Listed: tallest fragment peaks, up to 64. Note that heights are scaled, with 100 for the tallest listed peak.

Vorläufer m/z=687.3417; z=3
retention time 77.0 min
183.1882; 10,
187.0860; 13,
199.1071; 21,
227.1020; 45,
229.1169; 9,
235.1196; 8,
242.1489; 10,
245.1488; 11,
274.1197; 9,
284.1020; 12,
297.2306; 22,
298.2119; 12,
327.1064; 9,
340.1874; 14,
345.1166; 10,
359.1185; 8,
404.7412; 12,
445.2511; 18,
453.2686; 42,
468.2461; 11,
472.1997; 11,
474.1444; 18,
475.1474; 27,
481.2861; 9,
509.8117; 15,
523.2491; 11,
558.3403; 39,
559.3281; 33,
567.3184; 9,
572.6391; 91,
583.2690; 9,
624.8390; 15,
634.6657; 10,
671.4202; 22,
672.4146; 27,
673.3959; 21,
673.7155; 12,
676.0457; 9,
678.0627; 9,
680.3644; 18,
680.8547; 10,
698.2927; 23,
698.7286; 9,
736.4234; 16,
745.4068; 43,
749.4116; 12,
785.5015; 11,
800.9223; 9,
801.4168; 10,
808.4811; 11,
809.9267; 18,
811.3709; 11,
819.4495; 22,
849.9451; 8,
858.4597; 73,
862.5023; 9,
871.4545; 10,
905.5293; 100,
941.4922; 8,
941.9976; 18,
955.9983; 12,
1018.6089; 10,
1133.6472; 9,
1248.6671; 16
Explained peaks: y4 at 445.2511, y5 +L at 558.3403, y6 +I at 671.4202, y7 +H at 808.4811, y7^2 at 404.7412, y8 +P at 905.5293, y8^2 at 453.2686, y9 +I at 1018.6089, y9^2 at 509.8117, y10 +D at 1133.6472, y10^2 at 567.3184, y11 +D at 1248.6671, y11^2 at 624.8390, y13^2 +LQ at 745.4068, y14^2 +E at 809.9267, y15^2 +P at 858.4597, y15^3 at 572.6391, y16^3 +W at 634.6657, b2 +(+43.01)-DW at 345.1166, y12-NH3^2 at 680.3644, y14-H2O^2 at 800.9223, y14-NH3^2 at 801.4168, y15-NH3^2 at 849.9451, b2-H2O at 327.1064, internal PE-CO at 199.1071, internal PE at 227.1020, internal DI at 229.1169, internal PH at 235.1196, internal LQ at 242.1489, internal ILA at 298.2119, internal PEL at 340.1874, internal QDD at 359.1185, internal PELQ at 468.2461, internal LQDD at 472.1997, internal PELQD at 583.2690, internal PELQDD at 698.2927
ID: (+43.01)-DWPELQDDIPHILAQAR, very strong
Chemical formula: C91H138N26O29 | Monoisotopic mass: 2059.0123 Da | Intensity explained: 67% | Cleavages seen: 12 of 16 | Protein's organism: Homo sapiens

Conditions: Sample: Homo sapiens. Sample details: strain: BT-474; material: cultured breast cancer cells; extract: full proteome, hydrophilic strong anion exchange fractionation; fraction: 21. Digestion: trypsin. Note that fragmentation was by HCD.